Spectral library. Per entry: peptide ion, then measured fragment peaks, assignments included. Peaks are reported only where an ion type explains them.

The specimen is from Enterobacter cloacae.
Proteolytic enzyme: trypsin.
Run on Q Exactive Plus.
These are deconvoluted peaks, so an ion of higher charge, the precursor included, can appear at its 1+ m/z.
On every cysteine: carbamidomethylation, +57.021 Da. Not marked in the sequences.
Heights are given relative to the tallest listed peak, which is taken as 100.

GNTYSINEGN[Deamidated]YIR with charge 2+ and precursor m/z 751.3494
136.076 37 Y immonium
155.046 4 b2-NH3
172.072 23 b2
175.120 22 y1
237.124 12 int TY-CO
249.161 16 int YI-CO
251.103 4 int YS
255.110 27 b3-H2O
265.119 7 int TY
273.120 24 b3
277.156 11 int YI
288.205 4 y2
418.173 4 b4-H2O
451.269 55 y3
566.291 7 y4
623.317 33 y5
656.810 5 y11-H2O²⁺
734.352 5 y6-H2O
866.404 70 y7
979.489 38 y8
1066.518 100 y9
1229.585 37 y10
Confidence in the match: 99%

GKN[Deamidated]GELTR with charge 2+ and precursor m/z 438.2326
169.097 11 b2-NH3
175.120 8 y1
186.124 19 b2
284.128 3 b3-NH3
301.151 3 b3
389.252 3 y3
429.232 6 p-H2O²⁺
575.319 22 y5
672.330 5 y6-H2O
673.314 11 y6-NH3
690.344 100 y6
818.441 5 y7
875.462 29 p
Confidence in the match: 99%

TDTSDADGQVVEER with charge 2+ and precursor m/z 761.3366
175.119 42 y1
217.082 72 b2
304.162 47 y2
433.203 37 y3
631.342 33 y5
816.420 100 y7
931.437 92 y8
1002.483 27 y9
1117.507 97 y10
1204.529 38 y11
Confidence in the match: 99%